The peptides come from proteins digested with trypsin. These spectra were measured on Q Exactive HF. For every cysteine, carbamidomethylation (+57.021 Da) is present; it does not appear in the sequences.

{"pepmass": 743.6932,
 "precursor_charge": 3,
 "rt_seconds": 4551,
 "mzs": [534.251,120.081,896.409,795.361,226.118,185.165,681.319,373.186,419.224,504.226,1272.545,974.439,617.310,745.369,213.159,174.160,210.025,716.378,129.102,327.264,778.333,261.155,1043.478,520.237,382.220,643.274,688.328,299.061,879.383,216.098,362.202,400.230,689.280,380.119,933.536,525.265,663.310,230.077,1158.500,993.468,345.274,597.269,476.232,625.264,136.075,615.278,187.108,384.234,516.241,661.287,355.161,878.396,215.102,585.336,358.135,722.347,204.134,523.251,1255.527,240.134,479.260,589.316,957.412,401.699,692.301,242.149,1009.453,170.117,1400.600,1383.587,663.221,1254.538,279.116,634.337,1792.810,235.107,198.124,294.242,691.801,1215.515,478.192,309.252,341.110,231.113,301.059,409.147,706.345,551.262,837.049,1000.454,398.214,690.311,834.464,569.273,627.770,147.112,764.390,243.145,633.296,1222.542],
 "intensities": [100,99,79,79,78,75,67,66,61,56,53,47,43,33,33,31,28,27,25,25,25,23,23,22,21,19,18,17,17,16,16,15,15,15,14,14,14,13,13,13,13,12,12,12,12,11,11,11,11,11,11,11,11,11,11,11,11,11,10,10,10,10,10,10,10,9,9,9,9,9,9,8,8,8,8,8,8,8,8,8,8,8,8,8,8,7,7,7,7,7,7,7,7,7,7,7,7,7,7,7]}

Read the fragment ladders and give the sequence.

Precursor: m/z 743.6932; charge: 3+; neutral mass: 2228.058 Da.

Stepping through the y ions from the C-terminus, beginning from water plus a proton (19.018):
y1 147.112: +128.094 = K
y2 204.134: +57.022 = G
y3 261.155: +57.021 = G
y4 362.202: +101.047 = T
y5 419.224: +57.022 = G
y6 534.251: +115.027 = a gap consistent with D
y7 681.319: +147.068 = F
y8 795.361: +114.042 = N
y9 896.409: +101.048 = T
y10 1043.478: +147.069 = F
y11 1158.500: +115.022 = D
y12 1215.515: +57.015 = G
y13 1272.545: +57.030 = G
y14 1400.600: +128.055 = Q
Subtract the last y ion from the whole peptide (MH+): 828.47 = a stretch that the mass alone does not identify

b ladder, read from the N-terminal end, beginning with a proton (1.007):
b2 213.159: +212.152 = a gap that fits L/I + V (order open)
b 585.336: +372.177 = a gap consistent with W + W
b 716.378: +131.042 = M

From b 716.378, y 1400.600 and the neutral mass: 113.09 = L/I

Result: {212.152}{372.177}MLQGGDFTNF{115.027}GTGGK, incomplete where a mass is shown. Leu and Ile weigh the same, so both are written L.

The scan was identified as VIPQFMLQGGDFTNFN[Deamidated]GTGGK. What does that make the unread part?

VI accounts for the 212.152 gap (calc. 212.152).
PQF accounts for the 372.177 gap (calc. 372.180).
N[Deamidated] accounts for the 115.027 gap (calc. 115.027).
Total: 2228.057 Da calculated, 2228.058 Da from the precursor.

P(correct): 99%
Explained peaks:
120.081	imm. F
129.102	y1-H2O
147.112	y1
185.165	a2
187.108	y2-NH3
198.124	int. PQ-CO
204.134	y2
213.159	b2
216.098	int. TN
226.118	int. PQ
230.077	int. GGD
242.149	int. LQ
243.145	y3-H2O
261.155	y3
279.116	int. FM
358.135	int. QGGD
362.202	y4
373.186	int. PQF
419.224	y5
478.192	int. DFTN
504.226	int. PQFM
516.241	y6-H2O
534.251	y6
585.336	b5
617.310	int. PQFML
627.770	y13-H2O(2+)
663.310	y7-H2O
681.319	y7
691.801	y14-H2O(2+)
692.301	y14-H2O(2+) isotope
716.378	b6
745.369	int. PQFMLQ
778.333	y8-NH3
795.361	y8
878.396	y9-H2O
879.383	y9-NH3
896.409	y9
1043.478	y10
1158.500	y11
1215.515	y12
1254.538	y13-H2O
1255.527	y13-NH3
1272.545	y13
1383.587	y14-NH3
1400.600	y14